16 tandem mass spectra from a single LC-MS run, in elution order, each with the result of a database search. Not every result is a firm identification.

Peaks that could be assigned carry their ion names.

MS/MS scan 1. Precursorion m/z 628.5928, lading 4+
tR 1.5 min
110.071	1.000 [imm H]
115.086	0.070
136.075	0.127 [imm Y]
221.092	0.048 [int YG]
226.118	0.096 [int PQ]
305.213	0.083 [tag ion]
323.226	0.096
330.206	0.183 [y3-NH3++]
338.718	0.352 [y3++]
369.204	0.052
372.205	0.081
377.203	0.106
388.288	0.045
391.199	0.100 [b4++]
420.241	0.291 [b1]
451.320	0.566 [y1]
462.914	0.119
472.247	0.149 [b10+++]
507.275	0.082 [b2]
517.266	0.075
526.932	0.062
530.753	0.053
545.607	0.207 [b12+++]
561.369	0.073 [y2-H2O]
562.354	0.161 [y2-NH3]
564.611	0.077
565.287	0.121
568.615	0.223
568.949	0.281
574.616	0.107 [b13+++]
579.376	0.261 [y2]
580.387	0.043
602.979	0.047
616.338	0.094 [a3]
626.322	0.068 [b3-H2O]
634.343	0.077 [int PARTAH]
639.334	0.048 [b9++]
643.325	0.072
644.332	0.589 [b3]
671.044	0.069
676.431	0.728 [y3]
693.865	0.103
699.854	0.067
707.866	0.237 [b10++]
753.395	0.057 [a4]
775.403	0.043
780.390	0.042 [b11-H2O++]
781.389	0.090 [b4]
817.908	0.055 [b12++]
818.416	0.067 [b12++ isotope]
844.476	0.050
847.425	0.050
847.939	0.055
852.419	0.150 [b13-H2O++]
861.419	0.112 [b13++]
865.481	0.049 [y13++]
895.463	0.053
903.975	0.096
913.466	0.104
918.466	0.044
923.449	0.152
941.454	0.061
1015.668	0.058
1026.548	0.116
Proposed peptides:
1. [+304.2071]-DSHHPARTAHYGSLPQK[+304.2071] selected as M+1: 99%

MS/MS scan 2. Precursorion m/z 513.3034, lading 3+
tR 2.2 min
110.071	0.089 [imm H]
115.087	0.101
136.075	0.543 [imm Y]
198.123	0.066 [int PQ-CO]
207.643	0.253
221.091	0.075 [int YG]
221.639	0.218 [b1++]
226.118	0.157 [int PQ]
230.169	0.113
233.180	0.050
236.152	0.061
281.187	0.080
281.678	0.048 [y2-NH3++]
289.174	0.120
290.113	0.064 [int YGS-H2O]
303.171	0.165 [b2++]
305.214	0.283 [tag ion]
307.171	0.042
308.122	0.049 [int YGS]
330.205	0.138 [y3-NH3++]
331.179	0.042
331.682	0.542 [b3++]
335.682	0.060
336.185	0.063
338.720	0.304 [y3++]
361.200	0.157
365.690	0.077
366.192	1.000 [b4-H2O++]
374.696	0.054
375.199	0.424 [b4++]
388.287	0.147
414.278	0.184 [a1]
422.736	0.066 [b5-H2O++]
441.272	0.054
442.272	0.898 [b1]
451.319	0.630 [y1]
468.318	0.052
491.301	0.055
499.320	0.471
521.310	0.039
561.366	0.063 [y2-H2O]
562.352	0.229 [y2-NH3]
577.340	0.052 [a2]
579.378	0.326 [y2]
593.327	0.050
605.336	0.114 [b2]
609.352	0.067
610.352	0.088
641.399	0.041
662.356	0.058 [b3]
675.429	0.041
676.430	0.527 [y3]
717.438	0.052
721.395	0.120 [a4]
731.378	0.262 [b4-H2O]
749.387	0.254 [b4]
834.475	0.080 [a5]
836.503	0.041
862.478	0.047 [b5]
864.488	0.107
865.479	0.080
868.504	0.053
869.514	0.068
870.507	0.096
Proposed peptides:
1. [+304.2071]-HYGSLPQK[+304.2071]: 99%

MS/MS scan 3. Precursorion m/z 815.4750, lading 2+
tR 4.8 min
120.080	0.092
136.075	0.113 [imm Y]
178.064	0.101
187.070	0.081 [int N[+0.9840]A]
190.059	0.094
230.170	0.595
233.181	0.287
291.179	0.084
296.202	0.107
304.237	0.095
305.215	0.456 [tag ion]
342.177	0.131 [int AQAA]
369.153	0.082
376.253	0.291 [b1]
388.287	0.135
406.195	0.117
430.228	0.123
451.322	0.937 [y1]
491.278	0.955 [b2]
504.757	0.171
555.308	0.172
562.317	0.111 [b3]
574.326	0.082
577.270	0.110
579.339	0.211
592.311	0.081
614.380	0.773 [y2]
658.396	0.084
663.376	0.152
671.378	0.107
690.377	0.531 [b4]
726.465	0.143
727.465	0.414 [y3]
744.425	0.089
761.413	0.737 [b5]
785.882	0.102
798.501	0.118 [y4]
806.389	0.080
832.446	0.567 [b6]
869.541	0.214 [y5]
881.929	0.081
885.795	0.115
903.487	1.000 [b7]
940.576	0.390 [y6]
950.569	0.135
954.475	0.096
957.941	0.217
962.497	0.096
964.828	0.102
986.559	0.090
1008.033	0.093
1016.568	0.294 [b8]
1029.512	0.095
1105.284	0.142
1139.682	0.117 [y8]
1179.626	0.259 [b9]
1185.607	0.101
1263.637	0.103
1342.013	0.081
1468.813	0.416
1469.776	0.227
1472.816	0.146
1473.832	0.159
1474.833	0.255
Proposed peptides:
1. [+304.2071]-AN[+0.9840]AQAAALYK[+304.2071]: 99%

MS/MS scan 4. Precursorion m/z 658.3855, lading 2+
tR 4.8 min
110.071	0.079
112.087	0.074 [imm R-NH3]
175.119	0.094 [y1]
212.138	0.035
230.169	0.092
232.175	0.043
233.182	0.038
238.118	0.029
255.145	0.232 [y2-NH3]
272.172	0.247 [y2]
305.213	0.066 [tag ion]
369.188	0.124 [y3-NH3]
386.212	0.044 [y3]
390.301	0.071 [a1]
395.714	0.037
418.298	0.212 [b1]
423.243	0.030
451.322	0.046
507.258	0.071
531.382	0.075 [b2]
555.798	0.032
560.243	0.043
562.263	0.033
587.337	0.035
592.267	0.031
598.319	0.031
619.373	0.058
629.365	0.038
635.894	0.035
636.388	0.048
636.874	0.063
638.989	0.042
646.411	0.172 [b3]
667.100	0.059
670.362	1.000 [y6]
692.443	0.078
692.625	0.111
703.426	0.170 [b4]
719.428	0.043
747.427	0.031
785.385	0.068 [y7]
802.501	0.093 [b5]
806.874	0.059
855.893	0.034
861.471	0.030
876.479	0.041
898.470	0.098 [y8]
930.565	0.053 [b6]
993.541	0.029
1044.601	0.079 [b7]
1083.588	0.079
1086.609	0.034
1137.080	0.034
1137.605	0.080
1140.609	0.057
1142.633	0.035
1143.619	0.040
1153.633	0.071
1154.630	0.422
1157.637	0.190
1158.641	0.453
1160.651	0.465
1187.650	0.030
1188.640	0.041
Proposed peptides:
1. [+304.2071]-LLDGVQNPR: 99%

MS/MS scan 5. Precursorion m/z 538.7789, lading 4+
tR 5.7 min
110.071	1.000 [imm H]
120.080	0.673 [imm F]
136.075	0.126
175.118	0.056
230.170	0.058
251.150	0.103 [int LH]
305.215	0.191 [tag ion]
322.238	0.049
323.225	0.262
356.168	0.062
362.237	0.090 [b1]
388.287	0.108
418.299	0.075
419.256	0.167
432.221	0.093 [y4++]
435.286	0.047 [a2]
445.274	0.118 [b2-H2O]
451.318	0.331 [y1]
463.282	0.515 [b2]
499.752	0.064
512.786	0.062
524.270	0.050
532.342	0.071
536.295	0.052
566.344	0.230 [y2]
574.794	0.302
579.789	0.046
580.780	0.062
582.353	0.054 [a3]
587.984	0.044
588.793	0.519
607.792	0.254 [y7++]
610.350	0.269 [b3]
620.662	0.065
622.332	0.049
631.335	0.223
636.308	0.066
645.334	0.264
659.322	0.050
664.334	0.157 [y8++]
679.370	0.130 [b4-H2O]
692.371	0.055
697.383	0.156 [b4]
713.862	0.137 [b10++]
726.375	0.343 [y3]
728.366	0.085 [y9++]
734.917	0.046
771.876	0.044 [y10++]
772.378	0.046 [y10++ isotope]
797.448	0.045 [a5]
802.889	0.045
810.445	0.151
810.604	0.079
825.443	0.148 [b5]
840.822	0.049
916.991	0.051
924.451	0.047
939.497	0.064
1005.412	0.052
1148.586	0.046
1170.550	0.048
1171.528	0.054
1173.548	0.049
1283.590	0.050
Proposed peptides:
1. [+304.2071]-GTFSQLSELHC[+57.0215]DK[+304.2071] with a sodium ion in place of a proton (+21.982 Da); the site is not settled: 90%

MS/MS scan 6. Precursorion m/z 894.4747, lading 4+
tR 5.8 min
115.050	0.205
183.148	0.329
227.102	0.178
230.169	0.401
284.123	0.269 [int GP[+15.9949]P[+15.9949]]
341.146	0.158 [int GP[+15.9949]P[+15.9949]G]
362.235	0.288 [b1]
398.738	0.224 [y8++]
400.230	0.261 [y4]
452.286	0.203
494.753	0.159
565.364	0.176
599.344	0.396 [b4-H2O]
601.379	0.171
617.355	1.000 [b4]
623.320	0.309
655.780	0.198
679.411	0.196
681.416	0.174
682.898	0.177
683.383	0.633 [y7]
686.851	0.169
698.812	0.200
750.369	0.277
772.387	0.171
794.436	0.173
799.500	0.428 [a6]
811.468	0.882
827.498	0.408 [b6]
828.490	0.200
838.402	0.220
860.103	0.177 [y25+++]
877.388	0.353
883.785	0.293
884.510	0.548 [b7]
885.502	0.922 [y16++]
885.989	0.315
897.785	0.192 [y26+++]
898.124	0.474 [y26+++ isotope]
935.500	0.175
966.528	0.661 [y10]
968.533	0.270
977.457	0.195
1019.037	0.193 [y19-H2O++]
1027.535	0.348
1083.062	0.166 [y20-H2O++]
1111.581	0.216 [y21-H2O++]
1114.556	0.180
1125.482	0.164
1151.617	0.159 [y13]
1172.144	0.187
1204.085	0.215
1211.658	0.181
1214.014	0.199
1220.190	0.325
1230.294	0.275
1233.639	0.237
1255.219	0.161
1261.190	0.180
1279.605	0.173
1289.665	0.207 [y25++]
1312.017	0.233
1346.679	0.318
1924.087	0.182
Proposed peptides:
1. [+304.2071]-GPTGPIGP[+15.9949]P[+15.9949]GPAGQP[+15.9949]GDK[+304.2071]GEGGAP[+15.9949]GLP[+15.9949]GIAGPR: 25%
2. [+304.2071]-GPTGPIGPP[+15.9949]GP[+15.9949]AGQP[+15.9949]GDK[+304.2071]GEGGAP[+15.9949]GLP[+15.9949]GIAGPR: 10%
3. none of these: 65%

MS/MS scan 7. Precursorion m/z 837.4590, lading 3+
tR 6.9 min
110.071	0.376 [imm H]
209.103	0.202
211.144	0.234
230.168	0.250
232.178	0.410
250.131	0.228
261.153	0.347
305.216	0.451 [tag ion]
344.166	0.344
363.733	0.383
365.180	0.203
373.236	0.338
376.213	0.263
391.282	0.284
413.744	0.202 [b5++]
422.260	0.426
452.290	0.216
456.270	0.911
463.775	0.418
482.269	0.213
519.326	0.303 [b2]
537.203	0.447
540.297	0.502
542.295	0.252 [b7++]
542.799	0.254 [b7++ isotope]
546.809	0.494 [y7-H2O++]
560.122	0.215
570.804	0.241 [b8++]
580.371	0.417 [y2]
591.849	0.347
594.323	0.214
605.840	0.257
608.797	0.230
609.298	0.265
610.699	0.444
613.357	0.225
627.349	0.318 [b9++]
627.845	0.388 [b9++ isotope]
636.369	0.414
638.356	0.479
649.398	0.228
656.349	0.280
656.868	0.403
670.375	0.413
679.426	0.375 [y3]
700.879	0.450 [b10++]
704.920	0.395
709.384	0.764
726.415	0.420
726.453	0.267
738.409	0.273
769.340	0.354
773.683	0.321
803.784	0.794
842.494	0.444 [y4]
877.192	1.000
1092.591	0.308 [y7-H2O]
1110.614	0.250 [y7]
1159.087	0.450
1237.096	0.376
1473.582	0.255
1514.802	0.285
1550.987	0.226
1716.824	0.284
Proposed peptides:
1. [+304.2071]-GR[+0.9840]LHGQEGLFPGNYVEK[+304.2071]: 75%
2. none of these: 25%

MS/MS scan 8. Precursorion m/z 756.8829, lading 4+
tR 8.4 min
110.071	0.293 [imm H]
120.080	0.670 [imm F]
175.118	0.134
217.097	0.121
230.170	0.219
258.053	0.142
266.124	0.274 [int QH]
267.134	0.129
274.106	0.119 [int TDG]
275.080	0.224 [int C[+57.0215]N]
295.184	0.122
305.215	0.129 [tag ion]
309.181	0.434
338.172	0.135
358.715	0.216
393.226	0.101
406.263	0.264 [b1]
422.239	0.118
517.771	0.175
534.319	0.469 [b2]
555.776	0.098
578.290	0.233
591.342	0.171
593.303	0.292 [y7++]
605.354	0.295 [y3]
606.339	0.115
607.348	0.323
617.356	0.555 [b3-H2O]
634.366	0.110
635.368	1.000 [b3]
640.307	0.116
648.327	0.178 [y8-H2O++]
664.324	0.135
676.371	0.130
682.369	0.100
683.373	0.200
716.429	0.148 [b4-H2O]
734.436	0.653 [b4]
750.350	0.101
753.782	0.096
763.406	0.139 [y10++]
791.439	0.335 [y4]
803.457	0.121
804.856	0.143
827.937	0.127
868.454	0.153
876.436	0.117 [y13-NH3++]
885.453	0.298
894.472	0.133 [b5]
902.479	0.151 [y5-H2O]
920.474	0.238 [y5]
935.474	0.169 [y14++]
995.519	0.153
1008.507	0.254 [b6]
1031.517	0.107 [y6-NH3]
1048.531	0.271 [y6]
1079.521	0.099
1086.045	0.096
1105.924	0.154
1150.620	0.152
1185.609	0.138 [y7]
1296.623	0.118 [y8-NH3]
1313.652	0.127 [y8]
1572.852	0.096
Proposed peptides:
1. [+304.2071]-TQTVC[+57.0215]NFTDGALVQHQEWD[-18.0106]GK[+304.2071]: 85%
2. none of these: 15%

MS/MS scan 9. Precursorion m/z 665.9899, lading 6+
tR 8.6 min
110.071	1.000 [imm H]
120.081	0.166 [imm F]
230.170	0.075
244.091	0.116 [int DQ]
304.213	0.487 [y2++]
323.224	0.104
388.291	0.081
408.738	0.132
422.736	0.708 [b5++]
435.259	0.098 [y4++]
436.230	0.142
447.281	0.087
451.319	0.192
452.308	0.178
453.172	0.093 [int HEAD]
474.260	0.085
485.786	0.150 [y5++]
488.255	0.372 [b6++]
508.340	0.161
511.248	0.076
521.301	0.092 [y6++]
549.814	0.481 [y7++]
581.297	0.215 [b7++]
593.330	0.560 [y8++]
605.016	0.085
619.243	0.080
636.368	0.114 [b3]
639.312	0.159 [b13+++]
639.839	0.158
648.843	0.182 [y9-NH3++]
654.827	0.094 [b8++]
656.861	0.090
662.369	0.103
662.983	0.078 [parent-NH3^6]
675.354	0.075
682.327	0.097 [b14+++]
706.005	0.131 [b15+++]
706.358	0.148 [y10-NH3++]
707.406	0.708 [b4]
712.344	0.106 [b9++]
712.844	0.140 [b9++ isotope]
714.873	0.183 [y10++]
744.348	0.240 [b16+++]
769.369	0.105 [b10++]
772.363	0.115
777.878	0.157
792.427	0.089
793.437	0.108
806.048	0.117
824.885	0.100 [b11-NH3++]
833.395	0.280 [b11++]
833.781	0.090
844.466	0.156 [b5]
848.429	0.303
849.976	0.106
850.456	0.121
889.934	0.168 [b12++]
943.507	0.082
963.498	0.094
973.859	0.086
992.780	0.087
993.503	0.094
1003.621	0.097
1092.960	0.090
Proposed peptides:
1. [+304.2071]-MTVAHMWFDNQIHEADTTEDQSGATFDK[+304.2071]R selected as M+1: 99%

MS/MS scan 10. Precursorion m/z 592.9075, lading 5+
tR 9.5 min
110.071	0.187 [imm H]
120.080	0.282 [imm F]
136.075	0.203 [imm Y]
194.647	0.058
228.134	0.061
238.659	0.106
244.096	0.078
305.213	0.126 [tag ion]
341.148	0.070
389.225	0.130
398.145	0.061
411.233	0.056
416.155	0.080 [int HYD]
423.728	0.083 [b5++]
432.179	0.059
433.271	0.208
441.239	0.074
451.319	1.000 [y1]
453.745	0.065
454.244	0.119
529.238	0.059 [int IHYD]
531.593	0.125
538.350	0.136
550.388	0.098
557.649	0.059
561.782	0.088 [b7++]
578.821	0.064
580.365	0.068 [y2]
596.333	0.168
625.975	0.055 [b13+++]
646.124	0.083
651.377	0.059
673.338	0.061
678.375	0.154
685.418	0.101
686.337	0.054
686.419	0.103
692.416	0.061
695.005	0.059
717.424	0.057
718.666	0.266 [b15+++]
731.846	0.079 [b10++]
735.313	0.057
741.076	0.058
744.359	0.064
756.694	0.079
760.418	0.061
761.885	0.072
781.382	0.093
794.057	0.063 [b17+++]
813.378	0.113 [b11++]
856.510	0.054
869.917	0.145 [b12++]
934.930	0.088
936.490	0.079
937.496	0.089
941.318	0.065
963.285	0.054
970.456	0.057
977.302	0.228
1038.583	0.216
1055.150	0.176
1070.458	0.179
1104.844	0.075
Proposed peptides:
1. [+304.2071]-VAM[+15.9949]SHFEPNEYIHYDLLEK[+304.2071] selected as M+1: 98%

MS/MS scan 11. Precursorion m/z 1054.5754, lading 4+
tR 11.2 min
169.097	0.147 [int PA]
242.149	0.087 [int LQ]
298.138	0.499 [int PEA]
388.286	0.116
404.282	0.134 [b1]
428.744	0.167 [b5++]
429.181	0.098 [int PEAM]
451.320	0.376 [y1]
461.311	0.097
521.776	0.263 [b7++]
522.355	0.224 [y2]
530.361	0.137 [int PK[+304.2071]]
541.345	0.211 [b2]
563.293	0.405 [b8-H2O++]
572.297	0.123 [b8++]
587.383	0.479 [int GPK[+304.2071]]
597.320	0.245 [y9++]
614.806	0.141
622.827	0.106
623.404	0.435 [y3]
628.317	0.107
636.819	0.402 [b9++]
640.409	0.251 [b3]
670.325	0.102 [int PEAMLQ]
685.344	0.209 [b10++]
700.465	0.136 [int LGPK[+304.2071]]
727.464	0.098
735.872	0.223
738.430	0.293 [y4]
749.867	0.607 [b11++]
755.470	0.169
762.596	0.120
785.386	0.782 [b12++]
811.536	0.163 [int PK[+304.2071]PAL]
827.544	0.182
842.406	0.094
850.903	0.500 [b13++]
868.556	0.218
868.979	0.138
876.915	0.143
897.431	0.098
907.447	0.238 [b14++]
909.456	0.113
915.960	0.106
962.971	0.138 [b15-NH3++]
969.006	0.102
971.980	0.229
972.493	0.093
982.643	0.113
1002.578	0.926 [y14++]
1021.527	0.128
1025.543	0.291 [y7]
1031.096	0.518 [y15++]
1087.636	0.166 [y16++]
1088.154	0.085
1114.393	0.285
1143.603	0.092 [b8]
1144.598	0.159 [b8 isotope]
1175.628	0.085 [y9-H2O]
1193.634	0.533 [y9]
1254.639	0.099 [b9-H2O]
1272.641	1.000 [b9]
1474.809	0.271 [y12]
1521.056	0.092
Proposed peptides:
1. [+304.2071]-VHVSEEGTEPEAMLQVLGPK[+304.2071]PALPAGTEDTAK[+304.2071] selected as M+1: 98%

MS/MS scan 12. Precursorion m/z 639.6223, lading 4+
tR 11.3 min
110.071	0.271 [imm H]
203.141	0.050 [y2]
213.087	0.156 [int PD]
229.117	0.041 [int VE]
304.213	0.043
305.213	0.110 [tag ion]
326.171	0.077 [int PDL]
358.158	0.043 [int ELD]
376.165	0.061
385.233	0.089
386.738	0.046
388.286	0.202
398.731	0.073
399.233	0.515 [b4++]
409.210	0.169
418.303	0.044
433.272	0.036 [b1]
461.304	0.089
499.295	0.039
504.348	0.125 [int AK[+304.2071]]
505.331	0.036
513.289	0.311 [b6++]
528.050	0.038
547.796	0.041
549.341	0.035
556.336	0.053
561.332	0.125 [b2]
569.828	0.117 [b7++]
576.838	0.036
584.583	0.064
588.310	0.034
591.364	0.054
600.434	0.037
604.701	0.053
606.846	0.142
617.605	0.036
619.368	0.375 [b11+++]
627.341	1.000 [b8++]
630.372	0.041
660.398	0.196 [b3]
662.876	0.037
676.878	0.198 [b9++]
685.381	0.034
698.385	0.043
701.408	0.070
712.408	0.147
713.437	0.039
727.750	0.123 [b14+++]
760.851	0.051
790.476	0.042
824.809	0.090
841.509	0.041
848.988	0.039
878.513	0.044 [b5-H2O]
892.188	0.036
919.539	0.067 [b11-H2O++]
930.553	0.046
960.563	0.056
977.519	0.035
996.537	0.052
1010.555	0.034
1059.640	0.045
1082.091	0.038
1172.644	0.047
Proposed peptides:
1. [+304.2071]-QQVHVELDVAK[+304.2071]PDLTAAL: 99%

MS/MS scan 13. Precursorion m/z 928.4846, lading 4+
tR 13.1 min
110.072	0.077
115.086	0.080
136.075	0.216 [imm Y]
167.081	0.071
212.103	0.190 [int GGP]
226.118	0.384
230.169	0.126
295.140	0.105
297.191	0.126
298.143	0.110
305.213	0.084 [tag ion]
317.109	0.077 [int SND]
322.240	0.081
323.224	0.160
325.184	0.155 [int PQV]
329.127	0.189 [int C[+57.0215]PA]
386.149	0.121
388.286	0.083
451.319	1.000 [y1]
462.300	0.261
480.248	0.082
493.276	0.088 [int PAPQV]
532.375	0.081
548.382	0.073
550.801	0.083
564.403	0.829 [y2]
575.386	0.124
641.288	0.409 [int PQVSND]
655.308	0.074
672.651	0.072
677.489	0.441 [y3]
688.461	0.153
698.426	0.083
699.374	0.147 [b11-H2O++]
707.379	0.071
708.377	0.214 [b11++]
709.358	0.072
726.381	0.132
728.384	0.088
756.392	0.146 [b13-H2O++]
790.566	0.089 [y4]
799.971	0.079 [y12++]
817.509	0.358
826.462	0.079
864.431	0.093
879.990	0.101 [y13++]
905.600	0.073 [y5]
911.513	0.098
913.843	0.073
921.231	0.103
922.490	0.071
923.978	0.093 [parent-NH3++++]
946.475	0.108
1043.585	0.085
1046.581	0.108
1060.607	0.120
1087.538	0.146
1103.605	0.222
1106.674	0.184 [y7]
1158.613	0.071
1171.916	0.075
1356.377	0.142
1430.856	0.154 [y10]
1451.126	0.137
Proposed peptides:
1. [+304.2071]-RLLEGDGGPN[+0.9840]TGGMGAYC[+57.0215]PAPQVSNDLLLK[+304.2071] selected as M+1: 90%

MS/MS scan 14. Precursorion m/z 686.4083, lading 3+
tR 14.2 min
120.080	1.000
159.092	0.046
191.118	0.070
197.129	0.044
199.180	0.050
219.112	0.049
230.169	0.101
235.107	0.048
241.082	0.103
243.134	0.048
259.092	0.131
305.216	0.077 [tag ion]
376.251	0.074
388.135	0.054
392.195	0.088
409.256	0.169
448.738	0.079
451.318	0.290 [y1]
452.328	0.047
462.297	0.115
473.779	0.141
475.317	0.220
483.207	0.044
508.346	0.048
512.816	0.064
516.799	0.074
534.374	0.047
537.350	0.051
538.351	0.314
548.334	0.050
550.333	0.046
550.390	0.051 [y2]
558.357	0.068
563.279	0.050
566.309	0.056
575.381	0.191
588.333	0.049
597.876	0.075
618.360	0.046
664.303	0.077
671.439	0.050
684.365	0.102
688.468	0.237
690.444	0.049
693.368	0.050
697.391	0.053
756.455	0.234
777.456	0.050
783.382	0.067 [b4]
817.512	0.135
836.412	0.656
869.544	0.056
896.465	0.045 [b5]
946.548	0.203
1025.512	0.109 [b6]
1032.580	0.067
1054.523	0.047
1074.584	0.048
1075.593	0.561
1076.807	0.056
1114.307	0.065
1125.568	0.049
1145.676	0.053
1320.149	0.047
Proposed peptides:
1. [+304.2071]-DAYELEVLLRVK[+304.2071] selected as M+1: 60%
2. none of these: 40%

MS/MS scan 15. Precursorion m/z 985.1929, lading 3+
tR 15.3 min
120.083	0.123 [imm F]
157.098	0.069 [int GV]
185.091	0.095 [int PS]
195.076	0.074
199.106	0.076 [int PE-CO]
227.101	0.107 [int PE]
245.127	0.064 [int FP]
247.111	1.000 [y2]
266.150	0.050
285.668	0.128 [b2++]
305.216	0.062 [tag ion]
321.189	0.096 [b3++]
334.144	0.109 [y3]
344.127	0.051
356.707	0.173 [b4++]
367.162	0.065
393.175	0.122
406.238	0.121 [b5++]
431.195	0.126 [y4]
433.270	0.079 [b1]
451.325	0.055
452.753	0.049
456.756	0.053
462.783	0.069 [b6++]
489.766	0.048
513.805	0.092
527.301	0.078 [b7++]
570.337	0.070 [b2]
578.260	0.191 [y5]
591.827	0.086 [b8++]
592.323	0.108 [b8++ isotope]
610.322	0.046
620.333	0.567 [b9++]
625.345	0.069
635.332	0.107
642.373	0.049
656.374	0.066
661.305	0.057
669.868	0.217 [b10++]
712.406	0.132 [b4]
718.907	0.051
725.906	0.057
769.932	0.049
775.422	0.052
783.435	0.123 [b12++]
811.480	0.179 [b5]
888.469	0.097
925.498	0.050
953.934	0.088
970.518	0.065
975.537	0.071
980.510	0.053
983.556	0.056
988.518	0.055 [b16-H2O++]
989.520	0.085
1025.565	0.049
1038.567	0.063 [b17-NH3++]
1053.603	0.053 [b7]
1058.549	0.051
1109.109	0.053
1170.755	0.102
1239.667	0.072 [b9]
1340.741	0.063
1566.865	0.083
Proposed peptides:
1. [+304.2071]-QHAAVLEEGVLNPETTVVAIFPSPM: 99%

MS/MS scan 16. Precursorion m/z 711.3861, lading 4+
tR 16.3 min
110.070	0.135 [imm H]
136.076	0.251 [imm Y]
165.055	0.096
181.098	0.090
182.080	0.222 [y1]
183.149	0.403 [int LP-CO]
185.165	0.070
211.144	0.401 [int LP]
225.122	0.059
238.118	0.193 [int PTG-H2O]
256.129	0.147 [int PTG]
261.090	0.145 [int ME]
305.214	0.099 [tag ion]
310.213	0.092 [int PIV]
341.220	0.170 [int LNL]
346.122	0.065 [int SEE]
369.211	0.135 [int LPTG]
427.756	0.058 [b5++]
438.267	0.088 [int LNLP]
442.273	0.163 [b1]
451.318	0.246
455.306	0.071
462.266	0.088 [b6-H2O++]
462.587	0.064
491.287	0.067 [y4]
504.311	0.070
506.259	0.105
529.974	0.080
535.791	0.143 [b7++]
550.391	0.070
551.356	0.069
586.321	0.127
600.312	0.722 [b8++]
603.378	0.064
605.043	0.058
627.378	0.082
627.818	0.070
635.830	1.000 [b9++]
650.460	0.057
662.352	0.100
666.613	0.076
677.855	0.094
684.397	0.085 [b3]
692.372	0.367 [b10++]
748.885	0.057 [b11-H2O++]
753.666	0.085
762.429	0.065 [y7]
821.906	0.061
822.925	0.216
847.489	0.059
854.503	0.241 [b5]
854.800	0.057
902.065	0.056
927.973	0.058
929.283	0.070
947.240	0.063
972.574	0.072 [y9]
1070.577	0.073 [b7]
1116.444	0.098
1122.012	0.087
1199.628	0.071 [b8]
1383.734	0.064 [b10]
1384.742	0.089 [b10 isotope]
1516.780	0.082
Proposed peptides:
1. [+304.2071]-HLEGLSEEAIMELNLPTGIPIVY: 99%

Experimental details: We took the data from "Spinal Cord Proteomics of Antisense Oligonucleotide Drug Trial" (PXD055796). Source organism: Homo sapiens. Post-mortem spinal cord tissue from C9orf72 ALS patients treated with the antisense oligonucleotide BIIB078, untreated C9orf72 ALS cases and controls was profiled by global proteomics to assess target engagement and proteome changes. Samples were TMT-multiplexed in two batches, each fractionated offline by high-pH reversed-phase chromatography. Sample conditions: run type: fraction series; material: spinal cord tissue; extract: high-pH reversed-phase peptide fraction; fraction: 86. The peptides come from proteins digested with trypsin. The measurements used Orbitrap Astral as the mass spectrometer and HCD for fragmentation.